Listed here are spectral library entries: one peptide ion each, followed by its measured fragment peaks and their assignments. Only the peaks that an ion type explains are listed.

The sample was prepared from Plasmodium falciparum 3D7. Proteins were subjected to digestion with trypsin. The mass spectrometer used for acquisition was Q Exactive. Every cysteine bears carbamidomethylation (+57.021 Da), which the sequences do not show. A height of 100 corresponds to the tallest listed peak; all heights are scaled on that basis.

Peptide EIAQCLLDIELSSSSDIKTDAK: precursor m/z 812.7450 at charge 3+
200.103 31 int AQ
200.139 11 y2-H2O
215.139 100 a2
218.150 35 y2
225.123 13 b2-H2O
229.118 19 int LD
243.134 37 b2
246.127 30 int CL-CO
274.122 24 int CL
289.096 11 int QC
296.160 18 b3-H2O
313.187 13 int IAQ
342.202 18 int LLD
358.160 17 int DIE
360.134 18 int AQC
387.206 14 y7-NH3²⁺
424.219 9 b4-H2O
471.246 15 int LDIE
502.233 24 int CLLD
562.320 26 y5
584.249 9 b5-H2O
675.407 20 y6
790.428 7 y7
877.462 14 y8
943.447 12 b8
964.494 17 y9
1051.527 33 y10
1138.558 63 y11
1251.643 33 y12
1362.668 16 y13-H2O
1380.685 27 y13
1493.767 10 y14
1608.796 22 y15
1721.879 15 y16
Probability: 99%

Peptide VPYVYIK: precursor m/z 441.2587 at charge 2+
70.066 100 imm(P)
72.081 91 imm(V)
84.081 15 imm(K-NH3)
86.097 35 imm(L/I)
129.102 22 y1-H2O
130.086 16 y1-NH3
136.075 17 imm(Y)
147.112 25 y1
169.133 11 a2
197.128 5 b2
233.128 25 int PY-CO
235.144 6 int YV-CO
242.186 2 y2-H2O
249.159 6 int YI-CO
260.196 13 y2
261.123 24 int PY
263.138 17 int YV
277.154 2 int YI
360.191 25 b3
376.223 1 int VYI
423.259 15 y3
426.202 10 int YVY
522.328 14 y4
523.255 11 int PYVY
636.342 2 int PYVYI
685.391 15 y5
782.443 30 y6
Probability: 99%